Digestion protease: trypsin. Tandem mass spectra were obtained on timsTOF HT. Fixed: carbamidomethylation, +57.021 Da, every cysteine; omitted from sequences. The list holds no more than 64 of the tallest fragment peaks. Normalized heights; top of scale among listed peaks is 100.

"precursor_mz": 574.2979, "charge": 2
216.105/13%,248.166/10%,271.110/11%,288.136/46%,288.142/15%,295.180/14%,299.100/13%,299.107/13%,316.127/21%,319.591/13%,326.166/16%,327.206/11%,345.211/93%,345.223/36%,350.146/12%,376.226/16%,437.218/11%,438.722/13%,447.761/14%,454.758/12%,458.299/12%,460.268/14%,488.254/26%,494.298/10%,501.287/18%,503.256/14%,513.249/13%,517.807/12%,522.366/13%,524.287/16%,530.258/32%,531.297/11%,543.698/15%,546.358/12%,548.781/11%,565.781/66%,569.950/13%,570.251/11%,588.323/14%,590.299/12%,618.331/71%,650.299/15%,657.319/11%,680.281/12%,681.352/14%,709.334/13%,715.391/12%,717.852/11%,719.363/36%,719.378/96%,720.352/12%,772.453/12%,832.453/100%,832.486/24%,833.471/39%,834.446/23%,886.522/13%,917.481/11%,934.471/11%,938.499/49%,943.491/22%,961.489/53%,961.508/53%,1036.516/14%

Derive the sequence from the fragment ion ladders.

For the precursor at m/z 574.2979 in charge state 2+, the neutral mass is 1146.581 Da.

y ladder from the C-terminus, baseline water + proton = 19.018:
y 345.211: +326.193 = residues not identified by this step
y 458.299: +113.088 = L/I
y 618.331: +160.032 = C(+57.02)
y 719.378: +101.047 = T
y 832.453: +113.075 = L/I
y 961.508: +129.055 = E
MH+ - last y ion: 186.08 = W

The b series is read from the N-terminus and starts from a proton (1.007):
b2 316.127: +315.120 = a gap that could be E + W
b4 530.258: +214.131 = a gap that could be L/I + T

From these steps alone: WELTCL<gap 326.193>. I and L are not distinguished.

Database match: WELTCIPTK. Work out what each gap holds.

326.193 = PTK (calculated 326.195)
Its calculated mass is 1146.574 Da, and the precursor gives 1146.581.

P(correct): 99%
Annotation: 345.211 = y3 | 458.299 = y4 | 618.331 = y5 | 719.378 = y6 | 832.453 = y7 | 961.508 = y8 | 316.127 = b2 | 530.258 = b4 | 327.206 = y3-18 | 943.491 = y8-18 | 288.136 = a2 | 565.781 = prec-17(2+) | 488.254 = internal LTCI